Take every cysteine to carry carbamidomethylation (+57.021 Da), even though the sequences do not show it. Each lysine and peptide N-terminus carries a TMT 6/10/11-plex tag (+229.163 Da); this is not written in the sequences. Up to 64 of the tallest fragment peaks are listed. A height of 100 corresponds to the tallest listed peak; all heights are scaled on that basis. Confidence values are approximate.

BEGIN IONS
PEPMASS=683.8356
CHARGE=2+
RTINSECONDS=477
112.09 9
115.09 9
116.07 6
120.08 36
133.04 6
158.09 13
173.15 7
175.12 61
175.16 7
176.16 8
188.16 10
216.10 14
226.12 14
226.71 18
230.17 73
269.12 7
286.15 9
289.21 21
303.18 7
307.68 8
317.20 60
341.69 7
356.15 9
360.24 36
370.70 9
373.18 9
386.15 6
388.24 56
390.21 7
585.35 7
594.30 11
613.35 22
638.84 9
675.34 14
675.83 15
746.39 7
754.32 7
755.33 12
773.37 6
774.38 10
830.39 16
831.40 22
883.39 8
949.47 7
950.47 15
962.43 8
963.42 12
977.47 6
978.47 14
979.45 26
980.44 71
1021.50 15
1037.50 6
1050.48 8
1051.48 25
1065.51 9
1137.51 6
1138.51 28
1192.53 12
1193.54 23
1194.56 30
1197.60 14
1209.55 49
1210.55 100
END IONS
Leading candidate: SAPQCGFSQR
Assignment confidence: firm
Molecular formula: C54[13C]4H92N17[15N]O18S
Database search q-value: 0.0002
Observed mass: 1365.657 Da
Explained peaks: 112.09 imm(R-NH3), 120.08 imm(F), 133.04 imm(C(cam)), 158.09 y1-NH3, 175.12 y1, 230.17 whole tag, 286.15 y2-NH3, 289.21 a1, 303.18 y2, 317.20 b1, 360.24 a2, 373.18 y3-NH3, 386.15 int(PQC), 388.24 b2, 390.21 y3, 585.35 a4, 594.30 y5, 613.35 b4, 675.34 parent-NH3++, 675.83 parent-NH3++ 13C, 754.32 y6, 773.37 b5, 830.39 b6, 949.47 a7, 962.43 y8-NH3, 977.47 b7, 979.45 y8, 1050.48 y9

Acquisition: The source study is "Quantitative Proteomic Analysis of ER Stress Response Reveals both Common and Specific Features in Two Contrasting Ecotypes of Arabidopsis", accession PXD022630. Organism(s): Arabidopsis thaliana. Whole 9-day-old seedlings treated 12 h with 5 µg/mL tunicamycin or untreated; urea lysis, TCA precipitation, trypsin digestion, TMT labelling, high-pH reverse-phase fractionation, nanoLC-MS/MS on Q Exactive Plus. Sample details: material: whole seedlings. Digestion enzyme: trypsin. Dissociation method: HCD.